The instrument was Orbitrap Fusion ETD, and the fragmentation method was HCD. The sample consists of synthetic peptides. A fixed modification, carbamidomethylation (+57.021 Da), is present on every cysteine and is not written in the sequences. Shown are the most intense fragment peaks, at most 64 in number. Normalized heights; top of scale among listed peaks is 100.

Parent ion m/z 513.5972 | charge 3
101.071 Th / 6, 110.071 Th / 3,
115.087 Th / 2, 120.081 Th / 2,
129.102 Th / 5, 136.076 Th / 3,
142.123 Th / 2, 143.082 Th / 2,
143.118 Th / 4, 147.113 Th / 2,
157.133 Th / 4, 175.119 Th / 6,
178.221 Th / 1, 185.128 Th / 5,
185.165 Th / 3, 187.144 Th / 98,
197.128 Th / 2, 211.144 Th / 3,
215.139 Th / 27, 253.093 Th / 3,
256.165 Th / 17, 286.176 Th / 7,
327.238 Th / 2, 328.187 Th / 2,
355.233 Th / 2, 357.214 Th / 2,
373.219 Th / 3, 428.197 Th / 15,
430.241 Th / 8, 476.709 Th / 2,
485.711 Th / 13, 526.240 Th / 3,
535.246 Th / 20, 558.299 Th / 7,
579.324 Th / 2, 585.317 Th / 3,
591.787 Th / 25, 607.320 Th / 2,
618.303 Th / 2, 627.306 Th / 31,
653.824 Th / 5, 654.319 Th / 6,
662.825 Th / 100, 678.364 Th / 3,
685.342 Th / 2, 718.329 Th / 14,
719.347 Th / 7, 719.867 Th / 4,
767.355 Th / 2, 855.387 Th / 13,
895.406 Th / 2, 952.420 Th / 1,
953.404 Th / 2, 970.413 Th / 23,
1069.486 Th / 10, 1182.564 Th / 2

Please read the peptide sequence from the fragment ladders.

A neutral mass of 1537.770 Da follows from the precursor at m/z 513.5972 with charge 3+.

y series from the C-terminal end, starting value H2O + H+ (19.018):
y1 175.119: +156.101 = R
y3 373.219: +198.100 = a gap that could be P + T
y4 430.241: +57.022 = G
y5 558.299: +128.058 = Q
y6 718.329: +160.030 = C(+57.02)
y7 855.387: +137.058 = H
y8 970.413: +115.026 = D
y9 1069.486: +99.073 = V
y10 1182.564: +113.078 = L/I
Intact peptide (MH+) less the final y ion: 356.21 = an unassigned stretch

Reading the b ions from the N-terminus, with a proton (1.007) as the start:
b2 215.139: +214.132 = a gap that could be L/I + T
b3 286.176: +71.037 = A
b4 357.214: +71.038 = A

Reading, N- to C-terminus: (214.132 Da)AALVDHCQG(198.100 Da)R (unresolved stretches are given as masses). Leu and Ile weigh the same, so both are written L.

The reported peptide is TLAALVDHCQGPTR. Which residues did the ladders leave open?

214.132 = TL (calculated 214.132)
198.100 = PT (calculated 198.100)
Peptide mass: 1537.767 Da (calculated).

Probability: 99%
Peaks accounted for:
y1: 175.119
y3: 373.219
y4: 430.241
y5: 558.299
y6: 718.329
y7: 855.387
y7^2: 428.197
y8: 970.413
y8^2: 485.711
y9: 1069.486
y9^2: 535.246
y10: 1182.564
y10^2: 591.787
y11^2: 627.306
y12^2: 662.825
b2: 215.139
b3: 286.176
b4: 357.214
y8-18^2: 476.709
y9-18^2: 526.240
y11-18^2: 618.303
y12-18^2: 653.824
b2-18: 197.128
a2: 187.144
internal-AA-28: 115.087
internal-AA: 143.082
internal-LA-28: 157.133
internal-LA: 185.128
internal-DH: 253.093
internal-LAA: 256.165
internal-LVD: 328.187
internal-AALV: 355.233
Imm-Q: 101.071
Imm-H: 110.071
y12-18^2 iso1: 654.319